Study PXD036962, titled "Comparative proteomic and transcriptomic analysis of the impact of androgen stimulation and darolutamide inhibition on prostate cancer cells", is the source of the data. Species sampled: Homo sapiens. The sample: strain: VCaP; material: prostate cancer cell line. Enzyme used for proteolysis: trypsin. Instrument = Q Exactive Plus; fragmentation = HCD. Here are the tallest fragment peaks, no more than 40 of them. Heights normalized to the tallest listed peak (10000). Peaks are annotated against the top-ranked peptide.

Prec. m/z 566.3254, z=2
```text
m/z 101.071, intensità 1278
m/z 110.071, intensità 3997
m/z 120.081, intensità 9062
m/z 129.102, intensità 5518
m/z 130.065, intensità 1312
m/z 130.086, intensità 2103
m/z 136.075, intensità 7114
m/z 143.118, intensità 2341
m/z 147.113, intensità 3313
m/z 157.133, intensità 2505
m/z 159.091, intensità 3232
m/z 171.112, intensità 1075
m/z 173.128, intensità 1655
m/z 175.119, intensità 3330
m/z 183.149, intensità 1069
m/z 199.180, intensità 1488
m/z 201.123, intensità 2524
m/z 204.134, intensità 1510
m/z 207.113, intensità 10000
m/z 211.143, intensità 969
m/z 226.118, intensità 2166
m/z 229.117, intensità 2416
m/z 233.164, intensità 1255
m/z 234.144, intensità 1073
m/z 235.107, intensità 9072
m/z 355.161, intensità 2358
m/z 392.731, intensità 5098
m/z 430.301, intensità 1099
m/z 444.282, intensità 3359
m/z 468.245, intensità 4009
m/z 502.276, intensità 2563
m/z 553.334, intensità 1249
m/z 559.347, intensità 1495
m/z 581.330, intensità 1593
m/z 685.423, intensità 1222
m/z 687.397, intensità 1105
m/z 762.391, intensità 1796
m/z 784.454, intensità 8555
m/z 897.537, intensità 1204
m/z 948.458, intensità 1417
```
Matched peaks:
y1 147.11
y2 204.13
y4 430.30
y5 559.35
y6 687.40
y7 784.45
y7(2+) 392.73
y8 897.54
b2 235.11
y1-18 129.10
y1-17 130.09
a2 207.11
internal LG-28 143.12
internal LG 171.11
internal LP-28 183.15
internal LP 211.14
internal PQ 226.12
internal PQE 355.16
internal LPQE 468.25
internal PQELL 581.33
immonium Q 101.07
immonium Y 136.08
Possible sequences:
1) AYLPQELLGK	almost certain, 99%
Error: +2.4 ppm | Share of listed intensity explained: 62% | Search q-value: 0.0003 | Neutral mass: 1130.636 Da